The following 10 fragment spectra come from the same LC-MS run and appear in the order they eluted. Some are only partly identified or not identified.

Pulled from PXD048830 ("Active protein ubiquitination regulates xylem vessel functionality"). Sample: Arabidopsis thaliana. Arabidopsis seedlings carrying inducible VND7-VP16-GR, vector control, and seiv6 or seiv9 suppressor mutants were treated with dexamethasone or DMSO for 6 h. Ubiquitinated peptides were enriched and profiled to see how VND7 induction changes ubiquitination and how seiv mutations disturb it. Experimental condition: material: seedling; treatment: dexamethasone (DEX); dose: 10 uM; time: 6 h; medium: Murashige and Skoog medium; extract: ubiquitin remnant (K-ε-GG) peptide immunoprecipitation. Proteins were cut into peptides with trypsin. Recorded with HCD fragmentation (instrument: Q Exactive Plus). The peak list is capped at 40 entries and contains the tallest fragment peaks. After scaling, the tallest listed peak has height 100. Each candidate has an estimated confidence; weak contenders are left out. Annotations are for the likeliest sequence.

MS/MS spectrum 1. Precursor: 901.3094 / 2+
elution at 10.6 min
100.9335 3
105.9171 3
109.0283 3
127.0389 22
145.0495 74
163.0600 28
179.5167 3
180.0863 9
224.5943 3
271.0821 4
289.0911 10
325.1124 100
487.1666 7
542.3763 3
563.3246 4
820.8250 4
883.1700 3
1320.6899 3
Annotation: none made
Hits: no reliable match

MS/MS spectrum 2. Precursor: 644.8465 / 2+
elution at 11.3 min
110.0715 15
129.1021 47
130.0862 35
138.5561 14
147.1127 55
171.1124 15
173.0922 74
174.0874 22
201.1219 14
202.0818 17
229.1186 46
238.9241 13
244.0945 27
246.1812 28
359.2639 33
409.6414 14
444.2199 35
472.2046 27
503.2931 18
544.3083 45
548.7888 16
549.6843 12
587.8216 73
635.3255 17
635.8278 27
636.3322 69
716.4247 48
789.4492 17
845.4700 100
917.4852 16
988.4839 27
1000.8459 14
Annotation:
  147.1127 y1 +K
  246.1812 y2 +V
  359.2639 y3 +L
  716.4247 y7
  845.4700 y8 +E
  544.3083 y9 2+ +K(gg)
  587.8216 y10 2+ +S
  202.0818 b2 +NS
  444.2199 b3 +K(gg)
  129.1021 y1-H2O
  130.0862 y1-NH3
  174.0874 a2
  636.3322 p-NH3 2+
Hits:
1) NSK(gg)EGNSVLVK [98%]
Elemental formula: C53H93N17O20
Error: +0.1 ppm

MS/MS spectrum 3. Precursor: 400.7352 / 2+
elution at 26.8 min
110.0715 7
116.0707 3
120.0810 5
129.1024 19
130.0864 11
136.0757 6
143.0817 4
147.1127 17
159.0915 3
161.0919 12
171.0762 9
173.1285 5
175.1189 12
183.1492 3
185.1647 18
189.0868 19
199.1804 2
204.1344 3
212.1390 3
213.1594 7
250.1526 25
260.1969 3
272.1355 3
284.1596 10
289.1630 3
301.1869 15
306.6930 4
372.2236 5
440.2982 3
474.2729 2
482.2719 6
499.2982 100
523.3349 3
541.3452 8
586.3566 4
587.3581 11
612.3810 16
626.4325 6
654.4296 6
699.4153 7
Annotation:
  175.1189 y1 +R
  289.1630 y2 +N
  499.2982 y4 +PL
  250.1526 y4 2+
  612.3810 y5 +L
  306.6930 y5 2+
  699.4153 y6 +S
  189.0868 b2 +TS
  272.1355 y2-NH3
  482.2719 y4-NH3
  171.0762 b2-H2O
  284.1596 b3-H2O
  161.0919 a2
Hits:
1) TSLPLNR [80%]

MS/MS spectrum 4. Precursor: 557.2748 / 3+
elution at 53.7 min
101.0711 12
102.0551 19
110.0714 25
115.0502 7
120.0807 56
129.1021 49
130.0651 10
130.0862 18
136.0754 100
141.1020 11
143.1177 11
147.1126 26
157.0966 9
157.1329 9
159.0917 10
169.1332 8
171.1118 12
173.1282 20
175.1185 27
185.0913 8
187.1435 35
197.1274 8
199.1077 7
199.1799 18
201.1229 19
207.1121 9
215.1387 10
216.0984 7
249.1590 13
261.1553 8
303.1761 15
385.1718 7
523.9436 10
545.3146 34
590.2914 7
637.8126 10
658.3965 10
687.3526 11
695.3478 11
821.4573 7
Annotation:
  175.1185 y1 +R
  303.1761 y2 +Q
  545.3146 y3 +K(gg)
  658.3965 y4 +I
  821.4573 y5 +Y
  199.1077 b2 +TP
  171.1118 a2
  385.1718 int. PSAE
  101.0711 Imm-Q
  102.0551 Imm-E
  120.0807 Imm-F
  136.0754 Imm-Y
Hits:
1) TPSAEFSEYIK(gg)QR [75%]

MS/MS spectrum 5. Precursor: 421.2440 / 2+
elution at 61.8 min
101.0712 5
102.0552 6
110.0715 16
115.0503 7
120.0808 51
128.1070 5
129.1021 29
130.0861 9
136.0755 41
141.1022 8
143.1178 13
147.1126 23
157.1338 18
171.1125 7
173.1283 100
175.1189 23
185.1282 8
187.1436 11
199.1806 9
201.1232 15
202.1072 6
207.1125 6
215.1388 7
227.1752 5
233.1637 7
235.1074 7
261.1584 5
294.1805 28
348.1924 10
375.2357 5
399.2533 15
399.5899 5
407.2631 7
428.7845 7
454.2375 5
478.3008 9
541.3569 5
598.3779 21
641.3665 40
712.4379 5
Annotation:
  147.1126 y1 +K
  294.1805 y2 +F
  407.2631 y3 +I
  478.3008 y4 +A
  641.3665 y5 +Y
  201.1232 b2 +SI
  129.1021 y1-H2O
  130.0861 y1-NH3
  173.1283 a2
  157.1338 int. AI-CO
  185.1282 int. AI
  207.1125 int. YA-CO
  233.1637 int. IF-CO
  235.1074 int. YA
  261.1584 int. IF
  348.1924 int. IYA
  120.0808 Imm-F
  136.0755 Imm-Y
Hits:
1) SIYAIFK [90%]
Elemental formula: C42H64N8O10
Error: -1.3 ppm

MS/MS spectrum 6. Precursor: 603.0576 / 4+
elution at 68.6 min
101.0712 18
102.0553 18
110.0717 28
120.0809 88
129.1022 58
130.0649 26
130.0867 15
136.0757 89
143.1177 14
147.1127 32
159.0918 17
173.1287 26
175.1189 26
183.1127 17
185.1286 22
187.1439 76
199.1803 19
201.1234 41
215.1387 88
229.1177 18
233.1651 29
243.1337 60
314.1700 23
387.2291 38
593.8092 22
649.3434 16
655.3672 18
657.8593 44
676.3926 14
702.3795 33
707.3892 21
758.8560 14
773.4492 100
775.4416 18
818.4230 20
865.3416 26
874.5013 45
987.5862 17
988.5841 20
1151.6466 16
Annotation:
  175.1189 y1 +R
  702.3795 y5
  657.8593 y9 2+
  707.3892 y10 2+ +V
  229.1177 b2 +EV
  649.3434 y9-NH3 2+
  865.3416 b7-H2O
  102.0553 a1
  201.1234 a2
  101.0712 Imm-Q
  110.0717 Imm-H
  159.0918 Imm-W
Hits:
1) EVSHEWDLVNK(gg)QKPIWMR [45%]
2) EVSHEWDLVNKQK(gg)PIWMR [30%]
These differ only in where the modification sits.

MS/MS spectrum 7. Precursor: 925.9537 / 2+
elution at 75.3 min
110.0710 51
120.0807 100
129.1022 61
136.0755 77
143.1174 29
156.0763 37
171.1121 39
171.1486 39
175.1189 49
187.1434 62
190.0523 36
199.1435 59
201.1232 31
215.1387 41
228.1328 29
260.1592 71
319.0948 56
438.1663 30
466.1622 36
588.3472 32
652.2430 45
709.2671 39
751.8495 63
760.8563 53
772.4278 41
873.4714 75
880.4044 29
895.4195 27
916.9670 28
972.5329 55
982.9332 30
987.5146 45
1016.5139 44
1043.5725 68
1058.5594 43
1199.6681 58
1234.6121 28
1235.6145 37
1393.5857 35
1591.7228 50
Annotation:
  772.4278 y6
  873.4714 y7 +T
  972.5329 y8 +V
  1043.5725 y9 +A
  1199.6681 y11 +GV
  190.0523 b1 +(ac)-M(ox)
  319.0948 b2 +E
  466.1622 b3 +F
  652.2430 b4 +W
  709.2671 b5 +G
  129.1022 y1-H2O
  438.1663 a3
  228.1328 int. GVA
  120.0807 Imm-F
Hits:
1) (ac)-M(ox)EFWGVAVTPK(gg)NATK [90%]
Elemental formula: C83H127N21O25S
Error: -5.6 ppm

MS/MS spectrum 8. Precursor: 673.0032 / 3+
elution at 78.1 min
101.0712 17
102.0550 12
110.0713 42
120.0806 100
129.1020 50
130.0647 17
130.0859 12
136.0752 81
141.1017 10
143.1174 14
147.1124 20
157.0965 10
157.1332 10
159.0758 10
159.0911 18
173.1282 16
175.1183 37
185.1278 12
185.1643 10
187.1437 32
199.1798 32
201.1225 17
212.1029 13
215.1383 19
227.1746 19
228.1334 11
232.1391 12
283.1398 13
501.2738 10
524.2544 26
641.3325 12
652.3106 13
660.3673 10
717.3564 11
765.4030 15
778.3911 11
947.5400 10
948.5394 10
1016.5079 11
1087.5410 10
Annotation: none made
Hits: not identified

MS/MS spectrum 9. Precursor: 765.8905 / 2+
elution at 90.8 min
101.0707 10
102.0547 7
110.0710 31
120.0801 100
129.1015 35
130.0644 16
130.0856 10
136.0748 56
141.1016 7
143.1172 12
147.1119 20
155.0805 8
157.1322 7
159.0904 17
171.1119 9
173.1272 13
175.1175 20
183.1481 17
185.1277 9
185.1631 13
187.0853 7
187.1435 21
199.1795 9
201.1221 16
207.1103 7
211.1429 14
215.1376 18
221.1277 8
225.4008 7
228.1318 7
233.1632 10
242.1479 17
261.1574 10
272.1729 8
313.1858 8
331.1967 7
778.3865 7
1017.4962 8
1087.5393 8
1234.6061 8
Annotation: none made
Hits: no confident match

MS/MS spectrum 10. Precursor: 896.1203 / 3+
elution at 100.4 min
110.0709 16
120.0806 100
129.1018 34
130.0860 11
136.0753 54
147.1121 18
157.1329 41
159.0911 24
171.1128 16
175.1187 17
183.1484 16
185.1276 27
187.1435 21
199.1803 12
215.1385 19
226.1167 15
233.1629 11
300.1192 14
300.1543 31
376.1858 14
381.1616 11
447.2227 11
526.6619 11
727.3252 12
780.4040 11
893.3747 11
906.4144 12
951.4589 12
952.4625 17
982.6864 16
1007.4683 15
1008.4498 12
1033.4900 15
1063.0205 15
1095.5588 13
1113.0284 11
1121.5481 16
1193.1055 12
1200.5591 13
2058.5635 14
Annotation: none made
Hits: no peptide assigned